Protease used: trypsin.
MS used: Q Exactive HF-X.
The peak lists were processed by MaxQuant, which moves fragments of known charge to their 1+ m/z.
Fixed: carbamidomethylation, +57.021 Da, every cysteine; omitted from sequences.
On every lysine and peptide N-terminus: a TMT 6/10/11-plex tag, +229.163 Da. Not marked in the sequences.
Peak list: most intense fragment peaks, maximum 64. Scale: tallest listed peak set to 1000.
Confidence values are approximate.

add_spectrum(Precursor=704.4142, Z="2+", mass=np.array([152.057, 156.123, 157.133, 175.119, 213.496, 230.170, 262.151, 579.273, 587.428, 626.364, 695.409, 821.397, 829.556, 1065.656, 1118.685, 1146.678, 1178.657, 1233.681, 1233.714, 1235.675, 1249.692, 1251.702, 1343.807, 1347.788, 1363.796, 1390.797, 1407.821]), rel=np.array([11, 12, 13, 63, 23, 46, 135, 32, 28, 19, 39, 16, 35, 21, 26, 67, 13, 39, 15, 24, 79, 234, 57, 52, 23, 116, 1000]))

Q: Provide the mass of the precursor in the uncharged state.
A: Take the m/z, subtract 1.00728, multiply what remains by 2, and you get 1406.814 Da.

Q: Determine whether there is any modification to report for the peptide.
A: None.

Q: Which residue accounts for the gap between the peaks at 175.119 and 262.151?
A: The peaks are 87.032 apart, matching serine (S) with residue mass 87.032.

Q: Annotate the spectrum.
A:
m/z 175.119: y1
m/z 262.151: y2
m/z 579.273: y5
m/z 821.397: y7
m/z 587.428: b1
m/z 829.556: b3
m/z 1146.678: b6
m/z 1233.714: b7
m/z 1118.685: a6
m/z 695.409: parent-H2O(2+)
m/z 1407.821: parent
m/z 230.170: intact tag

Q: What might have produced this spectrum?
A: KLESTESR (prob. 0.98)

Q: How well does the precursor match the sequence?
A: Using the theoretical m/z of 704.4140, one obtains an error of +0.3 ppm.

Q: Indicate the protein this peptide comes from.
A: Prelamin-A/C (LMNA, P02545), residues 420 to 427.

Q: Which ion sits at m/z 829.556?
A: m/z 829.556 is due to b3, that is, the first 3 residues (KLE), charge 1+.